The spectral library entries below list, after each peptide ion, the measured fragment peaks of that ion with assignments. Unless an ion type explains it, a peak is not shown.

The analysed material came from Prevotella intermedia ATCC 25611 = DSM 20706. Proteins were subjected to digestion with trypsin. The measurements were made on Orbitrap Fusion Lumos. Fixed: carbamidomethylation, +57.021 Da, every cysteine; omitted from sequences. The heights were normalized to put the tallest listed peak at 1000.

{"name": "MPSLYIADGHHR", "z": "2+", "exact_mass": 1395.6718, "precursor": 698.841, "mz": [104.052,136.075,167.081,173.128,175.118,185.092,201.105,201.123,229.100,280.166,298.122,298.176,312.177,316.132,364.186,401.221,411.205,429.216,461.240,506.258,541.279,564.286,574.270,574.321,584.794,592.281,621.286,633.322,692.322,805.406,891.425,951.447,968.468,1081.551,1150.580,1168.584,1265.633,1266.638], "ab": [152,67,54,67,150,95,108,65,152,147,203,202,147,299,70,129,177,120,146,670,85,124,66,85,60,73,231,382,658,830,83,73,1000,161,68,455,99,107], "ann": ["immonium M","immonium Y","internal-PS-18","internal-SL-28","y1","internal-PS","a2","internal-SL","b2","internal-PSL-18","b3-18","internal-PSL","y2","b3","internal-SLY","a4","b4-18","b4","internal-PSLY","y4","y9^2","a5","b5-18","internal-PSLYI","y10^2","b5","y5","y11^2","y6","y7","b8","y8-17","y8","y9","y10-18","y10","y11","y11+i"]}
Certainty: 99%